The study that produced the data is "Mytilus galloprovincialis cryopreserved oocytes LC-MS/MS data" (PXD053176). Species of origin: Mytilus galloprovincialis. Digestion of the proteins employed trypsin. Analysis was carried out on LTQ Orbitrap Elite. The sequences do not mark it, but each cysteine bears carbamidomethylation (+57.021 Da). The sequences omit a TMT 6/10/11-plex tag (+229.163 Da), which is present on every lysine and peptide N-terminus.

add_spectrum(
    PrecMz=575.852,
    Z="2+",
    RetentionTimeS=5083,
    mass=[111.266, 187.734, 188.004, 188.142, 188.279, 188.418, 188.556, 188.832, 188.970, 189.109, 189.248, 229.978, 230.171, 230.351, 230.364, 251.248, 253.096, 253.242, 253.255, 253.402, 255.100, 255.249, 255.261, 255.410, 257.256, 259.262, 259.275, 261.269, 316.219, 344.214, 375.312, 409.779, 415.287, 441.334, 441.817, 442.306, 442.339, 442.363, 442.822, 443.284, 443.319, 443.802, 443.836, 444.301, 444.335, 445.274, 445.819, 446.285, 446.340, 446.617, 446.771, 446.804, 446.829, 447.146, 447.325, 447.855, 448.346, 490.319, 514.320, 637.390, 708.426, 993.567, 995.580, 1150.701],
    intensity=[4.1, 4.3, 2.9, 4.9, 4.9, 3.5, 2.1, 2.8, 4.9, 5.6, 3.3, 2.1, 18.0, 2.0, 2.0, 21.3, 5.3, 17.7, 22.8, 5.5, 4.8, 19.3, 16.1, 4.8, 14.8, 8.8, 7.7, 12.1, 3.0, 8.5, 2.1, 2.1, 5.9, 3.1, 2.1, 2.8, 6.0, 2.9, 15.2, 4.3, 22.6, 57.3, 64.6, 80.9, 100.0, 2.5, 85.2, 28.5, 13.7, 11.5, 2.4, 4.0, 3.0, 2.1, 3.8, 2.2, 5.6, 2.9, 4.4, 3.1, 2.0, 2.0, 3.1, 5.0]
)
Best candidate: NVAFGGK (good, 90%)
PTMs: only the fixed ones; Chemical formula: C47[13C]8H89N11[15N]2O13; Share of listed intensity explained: 7%; Backbone bonds with an ion: 4 of 6; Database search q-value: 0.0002; Protein match: Transmembrane protein 214 (MGAL_10B007178, A0A8B6EA93); Protein positions: 342-348; Species: Mytilus galloprovincialis; Observed mass: 1149.689 Da; Order not fixed by the main ion series: G5-K7
Matched peaks: {"490.319": "y3", "637.390": "y4", "708.426": "y5", "344.214": "b1", "443.284": "b2", "514.320": "b3", "316.219": "a1", "415.287": "a2", "1150.701": "precursor", "230.171": "whole tag"}